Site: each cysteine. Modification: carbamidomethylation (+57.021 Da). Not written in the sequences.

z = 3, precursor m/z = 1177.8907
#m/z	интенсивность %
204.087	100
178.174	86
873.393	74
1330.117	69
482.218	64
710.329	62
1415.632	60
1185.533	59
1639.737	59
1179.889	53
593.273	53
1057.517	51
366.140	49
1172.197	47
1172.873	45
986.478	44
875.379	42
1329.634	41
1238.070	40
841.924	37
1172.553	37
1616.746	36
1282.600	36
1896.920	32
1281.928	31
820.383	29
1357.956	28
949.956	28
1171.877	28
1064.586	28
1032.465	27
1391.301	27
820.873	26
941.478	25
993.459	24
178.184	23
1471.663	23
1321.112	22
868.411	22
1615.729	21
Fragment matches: y10+ = 941.478 | b9+ = 875.379 | parent-H2O+++ = 1171.877 | parent-NH3+++ = 1172.197
Best match: [+42.0106]-AESSAATQSPSVSSSSSGAEPSALGGGGGSPGACPALGAK, uncertain

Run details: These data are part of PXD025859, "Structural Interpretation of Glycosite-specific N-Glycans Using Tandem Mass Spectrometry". The study develops StrucGP, an algorithm for interpreting site-specific N-glycan structures on intact glycopeptides from tandem mass spectra. Intact glycopeptides from mouse brain, Drosophila cells and a mixture of four standard glycoproteins were analysed, using different combinations of desalting and enrichment columns and exoglycosidase digestions (sialidase, fucosidase, hexosaminidase, galactosidase) to validate the structure assignments. Experimental condition: organism: Mus musculus; material: brain; treatment: untreated; extract: MAX glycopeptide enrichment. Protease used: trypsin. Data were collected with HCD fragmentation on Orbitrap Fusion Lumos.